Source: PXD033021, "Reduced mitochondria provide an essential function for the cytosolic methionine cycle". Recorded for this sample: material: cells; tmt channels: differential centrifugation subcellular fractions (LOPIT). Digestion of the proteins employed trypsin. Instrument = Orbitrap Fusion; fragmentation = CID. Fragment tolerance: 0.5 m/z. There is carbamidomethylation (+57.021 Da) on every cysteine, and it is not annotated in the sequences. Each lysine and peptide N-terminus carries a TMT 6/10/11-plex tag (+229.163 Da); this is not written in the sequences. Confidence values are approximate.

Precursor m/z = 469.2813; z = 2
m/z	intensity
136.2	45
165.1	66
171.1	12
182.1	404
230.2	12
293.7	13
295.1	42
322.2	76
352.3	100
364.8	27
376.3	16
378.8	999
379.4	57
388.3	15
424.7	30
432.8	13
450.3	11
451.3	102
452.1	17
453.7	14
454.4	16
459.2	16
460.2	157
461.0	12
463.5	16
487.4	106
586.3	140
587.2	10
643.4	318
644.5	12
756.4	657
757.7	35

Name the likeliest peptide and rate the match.
SAVVGLY
Probability: 99%
Lower-ranked matches: n/a

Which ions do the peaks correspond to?
y1 = 182.1, y2 = 295.1, y3 = 352.3, y4 = 451.3, b3 = 487.4, b4 = 586.3, b5 = 643.4, b6 = 756.4, y1-NH3 = 165.1, parent-H2O++ = 460.2, immonium Y = 136.2, y4 13C = 452.1, b4 13C = 587.2, b5 13C = 644.5

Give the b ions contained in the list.
b3, b4, b5 and b6.

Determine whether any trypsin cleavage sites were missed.
There are none.

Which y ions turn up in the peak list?
y1, y2, y3 and y4.

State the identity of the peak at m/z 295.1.
The peak at m/z 295.1 is y2: the last 2 residues (LY), charge 1+.